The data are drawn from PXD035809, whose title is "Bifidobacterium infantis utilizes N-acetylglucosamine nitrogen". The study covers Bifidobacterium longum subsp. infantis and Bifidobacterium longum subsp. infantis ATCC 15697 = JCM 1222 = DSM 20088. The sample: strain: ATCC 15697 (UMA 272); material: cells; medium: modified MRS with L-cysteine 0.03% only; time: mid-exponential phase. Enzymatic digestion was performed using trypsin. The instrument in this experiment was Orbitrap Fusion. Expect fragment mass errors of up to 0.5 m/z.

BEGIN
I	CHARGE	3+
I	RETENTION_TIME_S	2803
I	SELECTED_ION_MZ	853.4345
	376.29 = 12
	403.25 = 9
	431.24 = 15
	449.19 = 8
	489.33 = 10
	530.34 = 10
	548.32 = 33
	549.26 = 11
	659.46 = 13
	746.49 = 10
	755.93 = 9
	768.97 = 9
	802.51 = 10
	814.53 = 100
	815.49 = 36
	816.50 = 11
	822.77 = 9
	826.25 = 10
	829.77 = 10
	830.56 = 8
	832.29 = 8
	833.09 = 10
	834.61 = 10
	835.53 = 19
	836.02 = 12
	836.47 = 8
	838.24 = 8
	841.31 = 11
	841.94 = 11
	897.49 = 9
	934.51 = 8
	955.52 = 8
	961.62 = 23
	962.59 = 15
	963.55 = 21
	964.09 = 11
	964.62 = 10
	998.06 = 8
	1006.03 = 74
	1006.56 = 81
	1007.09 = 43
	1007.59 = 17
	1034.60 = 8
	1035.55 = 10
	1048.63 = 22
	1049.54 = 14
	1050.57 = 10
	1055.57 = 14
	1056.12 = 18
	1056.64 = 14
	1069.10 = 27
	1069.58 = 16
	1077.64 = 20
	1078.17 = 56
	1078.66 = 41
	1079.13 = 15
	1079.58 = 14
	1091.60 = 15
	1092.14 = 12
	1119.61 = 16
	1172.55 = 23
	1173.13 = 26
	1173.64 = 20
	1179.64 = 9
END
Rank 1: DVSFVPFYAATQLASFPESLAAAR
Probability: 0.90
Mods: none | Elemental formula: C119H176N28O35 | Calculated mass: 2557.2853 Da | Error: -1.4 ppm | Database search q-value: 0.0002 | Organism: Bifidobacterium longum | Measured neutral mass: 2557.282 Da | Order not fixed by the main ion series: D1-F4, P6-Y8, A9-L13, P17-R24
Peaks accounted for:
- 431.24: b4-H2O
- 449.19: b4
- 530.34: b5-H2O
- 548.32: b5
- 549.26: b5 isotope
- 755.93: b14 2+
- 802.51: y16 2+
- 814.53: y8
- 815.49: y8 isotope
- 955.52: b8
- 961.62: y9
- 962.59: y9 isotope
- 1006.03: y19 2+
- 1048.63: y10
- 1049.54: y10 isotope
- 1055.57: y20 2+
- 1069.58: a10
- 1119.61: y11